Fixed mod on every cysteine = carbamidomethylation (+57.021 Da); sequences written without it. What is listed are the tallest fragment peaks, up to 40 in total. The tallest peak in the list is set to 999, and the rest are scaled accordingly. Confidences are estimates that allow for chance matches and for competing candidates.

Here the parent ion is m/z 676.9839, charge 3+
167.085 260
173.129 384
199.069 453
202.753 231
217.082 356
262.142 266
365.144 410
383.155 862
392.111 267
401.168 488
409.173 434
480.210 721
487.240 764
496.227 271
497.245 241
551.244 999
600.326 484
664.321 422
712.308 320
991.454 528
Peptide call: ESTTIESLIDEM(+15.99)LAAM(+15.99)DK (confidence 90%)
Modifications: oxidation on M12 and oxidation on M16
Elemental formula: C83H141N19O35S2
Share of listed intensity explained: 48%
Cleavages seen: 6 of 17
From protein: Endolytic murein transglycosylase (mltG, Q8CYJ8)
Position in protein: 382-399
Organism: Streptococcus pneumoniae
Precursor neutral mass: 2027.930 Da
What each peak is:
199.069 → b2-H2O
217.082 → b2
262.142 → y2
392.111 → DEM(+15.99) internal
401.168 → b4-H2O
409.173 → y3
480.210 → y4
551.244 → y5
664.321 → y6

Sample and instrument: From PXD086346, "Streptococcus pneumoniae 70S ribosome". The sample analysed here came from Streptococcus pneumoniae TIGR4. Sample details: strain: TIGR4; material: purified 70S ribosome; genotype: wild type; extract: in-gel trypsin digest, three gel slices. The peptides come from proteins digested with trypsin. Mass spectrometer used: Q Exactive HF.